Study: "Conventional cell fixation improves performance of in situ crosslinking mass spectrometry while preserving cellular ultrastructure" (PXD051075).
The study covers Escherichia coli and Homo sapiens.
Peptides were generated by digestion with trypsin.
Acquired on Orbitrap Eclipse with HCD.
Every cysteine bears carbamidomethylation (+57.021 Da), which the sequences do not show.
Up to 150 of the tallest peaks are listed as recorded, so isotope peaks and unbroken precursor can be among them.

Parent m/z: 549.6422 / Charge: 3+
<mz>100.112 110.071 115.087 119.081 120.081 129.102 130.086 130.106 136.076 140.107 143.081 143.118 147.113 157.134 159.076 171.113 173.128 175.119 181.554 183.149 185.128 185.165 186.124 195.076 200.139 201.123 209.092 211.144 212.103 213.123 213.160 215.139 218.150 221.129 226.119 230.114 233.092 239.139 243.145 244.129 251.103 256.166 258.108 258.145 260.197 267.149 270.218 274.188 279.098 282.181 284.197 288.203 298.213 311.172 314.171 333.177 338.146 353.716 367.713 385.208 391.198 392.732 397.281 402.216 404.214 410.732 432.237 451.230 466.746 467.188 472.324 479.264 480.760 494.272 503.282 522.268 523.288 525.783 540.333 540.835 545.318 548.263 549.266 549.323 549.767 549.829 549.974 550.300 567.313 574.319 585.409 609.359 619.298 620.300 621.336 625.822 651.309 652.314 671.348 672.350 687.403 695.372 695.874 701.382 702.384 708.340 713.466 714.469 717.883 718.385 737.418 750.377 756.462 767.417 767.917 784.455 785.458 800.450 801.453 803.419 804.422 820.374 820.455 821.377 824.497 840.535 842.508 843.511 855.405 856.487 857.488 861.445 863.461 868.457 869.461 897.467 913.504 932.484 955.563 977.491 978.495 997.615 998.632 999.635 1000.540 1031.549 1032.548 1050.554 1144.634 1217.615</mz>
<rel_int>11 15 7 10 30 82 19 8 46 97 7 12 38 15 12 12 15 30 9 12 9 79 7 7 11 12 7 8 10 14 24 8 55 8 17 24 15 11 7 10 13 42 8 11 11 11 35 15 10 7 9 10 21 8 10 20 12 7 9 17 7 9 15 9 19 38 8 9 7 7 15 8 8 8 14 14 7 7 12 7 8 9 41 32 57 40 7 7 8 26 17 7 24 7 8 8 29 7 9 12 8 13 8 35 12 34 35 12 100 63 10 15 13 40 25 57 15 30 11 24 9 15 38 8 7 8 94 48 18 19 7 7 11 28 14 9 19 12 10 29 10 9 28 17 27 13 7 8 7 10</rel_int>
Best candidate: IVK[+56.0262]EAHEPLAVADAK, probability 90%
Modified residues: propionylation on K3 | Chemical formula: C74H123N19O23 | Intensity explained: 33% | Observed mass: 1645.905 Da
Peak assignments:
* 110.071 = immonium H
* 129.102 = y1-H2O
* 130.086 = y1-NH3
* 130.106 = y1-H2O 13C
* 147.113 = y1
* 185.165 = a2
* 200.139 = y2-H2O
* 201.123 = y2-NH3
* 213.160 = b2
* 218.150 = y2
* 258.108 = internal ADA
* 282.181 = internal PLA
* 284.197 = internal LAV
* 333.177 = y3
* 338.146 = internal EAH
* 367.713 = b6++
* 385.208 = internal K[+56.0262]EA
* 392.732 = y8++
* 397.281 = b3
* 404.214 = y4
* 432.237 = b7++
* 467.188 = internal EAHE
* 480.760 = b8++
* 503.282 = y5
* 522.268 = internal K[+56.0262]EAH
* 525.783 = y10++
* 567.313 = internal PLAVAD
* 574.319 = y6
* 625.822 = y12++
* 687.403 = y7
* 717.883 = y13++
* 718.385 = y13++ 13C
* 767.417 = y14++
* 767.917 = y14++ 13C
* 784.455 = y8
* 785.458 = y8 13C
* 863.461 = b7
* 913.504 = y9
* 1050.554 = y10
* 1144.634 = b10